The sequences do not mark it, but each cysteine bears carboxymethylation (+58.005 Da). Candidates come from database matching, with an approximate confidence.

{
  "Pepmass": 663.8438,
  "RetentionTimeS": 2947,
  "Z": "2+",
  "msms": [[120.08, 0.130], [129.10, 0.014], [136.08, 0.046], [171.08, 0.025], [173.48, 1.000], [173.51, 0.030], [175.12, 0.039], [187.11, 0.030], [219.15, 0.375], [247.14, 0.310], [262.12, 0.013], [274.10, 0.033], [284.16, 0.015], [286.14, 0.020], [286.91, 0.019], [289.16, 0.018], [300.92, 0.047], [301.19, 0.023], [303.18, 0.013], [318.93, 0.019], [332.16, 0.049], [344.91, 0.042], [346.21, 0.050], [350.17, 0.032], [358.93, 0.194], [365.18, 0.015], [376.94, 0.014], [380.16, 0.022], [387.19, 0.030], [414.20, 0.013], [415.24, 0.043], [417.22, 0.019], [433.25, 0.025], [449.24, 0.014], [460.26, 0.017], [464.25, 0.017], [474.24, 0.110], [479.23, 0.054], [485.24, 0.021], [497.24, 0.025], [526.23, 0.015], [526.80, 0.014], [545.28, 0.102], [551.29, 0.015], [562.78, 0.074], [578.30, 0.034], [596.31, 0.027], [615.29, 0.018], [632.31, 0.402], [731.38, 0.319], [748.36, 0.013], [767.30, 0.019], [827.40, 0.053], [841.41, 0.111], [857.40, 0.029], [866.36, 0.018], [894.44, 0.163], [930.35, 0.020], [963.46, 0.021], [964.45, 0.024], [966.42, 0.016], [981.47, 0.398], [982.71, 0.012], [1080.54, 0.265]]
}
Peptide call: FVVSYVSAGNQR (firm)
PTMs: none | Precursor error: +0.2 ppm | Intensity explained: 59% | Cleavages seen: 10 of 11 | Measured neutral mass: 1325.673 Da | Residues the ladder does not order: F1-V2
Fragment assignments: 175.12 -> y1 | 303.18 -> y2 | 417.22 -> y3 | 474.24 -> y4 | 545.28 -> y5 | 632.31 -> y6 | 731.38 -> y7 | 894.44 -> y8 | 981.47 -> y9 | 1080.54 -> y10 | 247.14 -> b2 | 346.21 -> b3 | 433.25 -> b4 | 596.31 -> b5 | 615.29 -> y6-NH3 | 963.46 -> y9-H2O | 964.45 -> y9-NH3 | 415.24 -> b4-H2O | 578.30 -> b5-H2O | 219.15 -> a2 | 187.11 -> int VS | 332.16 -> int VSY-H2O | 350.17 -> int VSY | 449.24 -> int VVSY | 120.08 -> imm(F) | 136.08 -> imm(Y)

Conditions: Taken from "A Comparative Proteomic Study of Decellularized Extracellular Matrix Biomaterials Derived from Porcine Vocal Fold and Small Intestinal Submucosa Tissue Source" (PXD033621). Sample species: Sus scrofa. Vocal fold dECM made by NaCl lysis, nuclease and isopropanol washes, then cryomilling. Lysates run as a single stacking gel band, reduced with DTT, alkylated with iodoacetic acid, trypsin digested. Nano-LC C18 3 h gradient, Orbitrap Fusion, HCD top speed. Sample conditions: material: small intestinal submucosa; treatment: decellularized (commercial). The proteins had been digested by trypsin. The spectra were recorded on Orbitrap Fusion.